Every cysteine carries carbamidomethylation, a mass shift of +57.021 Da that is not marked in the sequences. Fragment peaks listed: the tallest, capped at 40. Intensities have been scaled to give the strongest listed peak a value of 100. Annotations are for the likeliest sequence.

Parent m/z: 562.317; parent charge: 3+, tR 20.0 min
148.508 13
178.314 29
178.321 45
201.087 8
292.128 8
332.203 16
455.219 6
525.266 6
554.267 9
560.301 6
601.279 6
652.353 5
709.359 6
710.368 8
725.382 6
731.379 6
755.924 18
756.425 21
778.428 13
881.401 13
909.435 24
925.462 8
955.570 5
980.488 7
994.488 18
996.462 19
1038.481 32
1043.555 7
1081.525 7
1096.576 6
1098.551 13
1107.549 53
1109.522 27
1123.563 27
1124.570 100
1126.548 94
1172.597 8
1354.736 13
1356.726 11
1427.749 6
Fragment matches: 955.570 z10+; 1354.736 z14+; 755.924 z15++ +R; 332.203 c3+ +TGR; 731.379 c7+; 1043.555 c11+; 1172.597 c12+ +E; 1356.726 c14+ +IA; 1427.749 c15+ +A; 778.428 c16++ +K; 756.425 z15++ iso1
Rank 1: TGRNPSTGAAIEIAAKK (90%)
Mods: none; Elemental formula: C71H125N23O24; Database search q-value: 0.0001
Further peaks fit a co-eluting peptide: AEAESLYQSK (2+, m/z 563.28): 201.087 b2+; 525.266 y4+; 601.279 b6+; 725.382 y6+; 925.462 y8+

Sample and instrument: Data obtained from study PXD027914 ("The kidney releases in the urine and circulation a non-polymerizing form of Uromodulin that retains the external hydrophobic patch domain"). Sample conditions: organism: Homo sapiens; method: Orbitrap Fusion Lumos, trypsin digest, EThcD. Enzyme: trypsin. How were the ions fragmented? By EThcD.